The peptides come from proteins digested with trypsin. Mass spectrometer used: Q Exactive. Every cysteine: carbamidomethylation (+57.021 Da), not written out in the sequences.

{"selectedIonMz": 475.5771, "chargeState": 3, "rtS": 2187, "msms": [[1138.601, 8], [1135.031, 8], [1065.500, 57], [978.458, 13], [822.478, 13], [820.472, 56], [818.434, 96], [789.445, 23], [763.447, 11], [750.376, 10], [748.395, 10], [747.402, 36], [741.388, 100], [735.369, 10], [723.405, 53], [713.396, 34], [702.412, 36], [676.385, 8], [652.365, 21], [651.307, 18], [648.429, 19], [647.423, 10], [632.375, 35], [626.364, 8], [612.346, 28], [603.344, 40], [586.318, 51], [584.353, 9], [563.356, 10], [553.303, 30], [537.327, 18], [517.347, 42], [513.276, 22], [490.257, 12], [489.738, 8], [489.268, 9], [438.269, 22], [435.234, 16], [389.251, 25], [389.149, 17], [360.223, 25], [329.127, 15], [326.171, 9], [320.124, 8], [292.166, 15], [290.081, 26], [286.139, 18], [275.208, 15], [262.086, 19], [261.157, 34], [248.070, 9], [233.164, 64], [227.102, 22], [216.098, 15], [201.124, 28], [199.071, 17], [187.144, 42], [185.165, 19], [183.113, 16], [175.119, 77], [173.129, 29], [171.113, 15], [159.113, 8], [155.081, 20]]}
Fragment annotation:
175.119: y1
233.164: a2
261.157: b2
360.223: b3
389.251: y3
489.738: y8++
517.347: y4
632.375: y5
747.402: y6
818.434: y7
978.458: y8
1065.500: y9
Leading candidate: FIVSCADDKTLR [99%]
Mods: only the fixed ones | Matched intensity: 32% | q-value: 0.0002 | Residues whose order the peaks leave open: F1-I2, T10-L11
Probable second peptide in the scan: LRDAGVEVPEVGGK, charge 3, m/z 475.93; its peaks: y5 489.268, b5 513.276, y6 586.318, b6 612.346, b7 741.388